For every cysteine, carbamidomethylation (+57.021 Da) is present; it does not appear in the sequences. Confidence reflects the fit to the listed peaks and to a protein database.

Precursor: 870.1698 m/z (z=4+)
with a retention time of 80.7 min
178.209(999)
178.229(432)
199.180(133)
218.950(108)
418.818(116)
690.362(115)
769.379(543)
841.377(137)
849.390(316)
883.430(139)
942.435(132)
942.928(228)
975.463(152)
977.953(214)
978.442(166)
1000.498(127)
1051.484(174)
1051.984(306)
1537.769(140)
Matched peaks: 1537.769 [y14] | 769.379 [y14^2] | 849.390 [y15^2] | 942.435 [y16^2] | 977.953 [y17^2] | 1051.484 [y18^2] | 199.180 [a2] | 942.928 [y16^2+i] | 1051.984 [y18^2+i]
Matches:
1. LISK[+114.0429]PVASDSTYFAWCPDGEHILTATCAPR: 0.60
Observed mass: 3476.650 Da

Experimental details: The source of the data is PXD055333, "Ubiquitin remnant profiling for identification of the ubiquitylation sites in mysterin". Sample organism: Homo sapiens. Sample conditions: strain: HEK293T; material: cells; genotype: mysterin RING finger and RZ finger mutant (H4014N/H4509A) overexpression; extract: K-ε-GG ubiquitin remnant peptide enrichment. Digestion: trypsin. The instrument in this experiment was Orbitrap Fusion Lumos; ions were fragmented by HCD.